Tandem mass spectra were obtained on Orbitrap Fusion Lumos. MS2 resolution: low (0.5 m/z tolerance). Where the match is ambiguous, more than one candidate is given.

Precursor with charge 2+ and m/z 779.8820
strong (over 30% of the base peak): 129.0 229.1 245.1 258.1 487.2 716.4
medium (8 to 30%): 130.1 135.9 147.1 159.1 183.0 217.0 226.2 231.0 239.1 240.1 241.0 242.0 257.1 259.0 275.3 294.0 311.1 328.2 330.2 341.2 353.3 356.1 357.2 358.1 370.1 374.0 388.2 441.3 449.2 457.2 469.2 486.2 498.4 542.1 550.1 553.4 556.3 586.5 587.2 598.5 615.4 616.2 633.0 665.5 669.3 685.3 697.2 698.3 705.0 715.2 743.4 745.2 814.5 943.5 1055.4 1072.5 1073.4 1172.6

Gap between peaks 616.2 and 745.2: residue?
The gap amounts to 129.0; the matching residue is glutamate (E) at residue mass 129.0.

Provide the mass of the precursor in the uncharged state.
A neutral mass of 1557.749 Da follows from (m/z − 1.00728) × 2.

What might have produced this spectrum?
[Acetyl]-ADEEEEAKQVLQK
Confidence in the match: 0.99

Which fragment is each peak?
  147.1 y1
  388.2 y3
  615.4 y5
  743.4 y6
  814.5 y7
  943.5 y8
  229.1 b2
  358.1 b3
  487.2 b4
  616.2 b5
  745.2 b6
  129.0 y1-H2O
  257.1 y2-H2O
  258.1 y2-NH3
  469.2 b4-H2O
  1055.4 b9-NH3
  330.2 a3
  1072.5 y9 or b9

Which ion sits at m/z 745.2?
The peak at m/z 745.2 is assigned to b6, which represents the first 6 residues (ADEEEE), charge 1+.

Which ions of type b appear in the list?
b2, b3, b4, b5 and b6.

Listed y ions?
y1, y3, y5, y6, y7 and y8.